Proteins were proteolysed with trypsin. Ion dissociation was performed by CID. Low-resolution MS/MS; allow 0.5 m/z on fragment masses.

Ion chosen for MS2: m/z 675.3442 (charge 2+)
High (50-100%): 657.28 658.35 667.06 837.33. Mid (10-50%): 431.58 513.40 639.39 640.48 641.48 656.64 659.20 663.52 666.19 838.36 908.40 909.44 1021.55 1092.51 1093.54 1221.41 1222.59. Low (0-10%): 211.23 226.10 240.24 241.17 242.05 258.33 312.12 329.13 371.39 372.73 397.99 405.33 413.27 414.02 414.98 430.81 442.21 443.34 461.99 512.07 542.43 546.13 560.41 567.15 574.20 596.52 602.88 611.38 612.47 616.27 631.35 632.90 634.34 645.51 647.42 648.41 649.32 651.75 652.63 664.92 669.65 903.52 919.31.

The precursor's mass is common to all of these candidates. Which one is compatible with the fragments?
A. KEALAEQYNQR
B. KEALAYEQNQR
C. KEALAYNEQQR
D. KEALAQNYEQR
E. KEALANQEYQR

Option: C; peptide: KEALAYNEQQR. Matches among the b and y ions: 10 for A, 10 for B, 13 for C, 11 for D and 10 for E.

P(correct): 99%
Identified fragments: 560.41 = y4 | 837.33 = y6 | 908.40 = y7 | 1021.55 = y8 | 1092.51 = y9 | 1221.41 = y10 | 611.38 = y10++ | 329.13 = b3 | 442.21 = b4 | 513.40 = b5 | 919.31 = b8 | 413.27 = y3-H2O | 657.28 = y5-NH3 | 240.24 = b2-H2O | 241.17 = b2-NH3 | 312.12 = b3-NH3 | 648.41 = a6 | 666.19 = prec-H2O++ | 838.36 = y6 M+1 | 909.44 = y7 M+1 | 1093.54 = y9 M+1 | 1222.59 = y10 M+1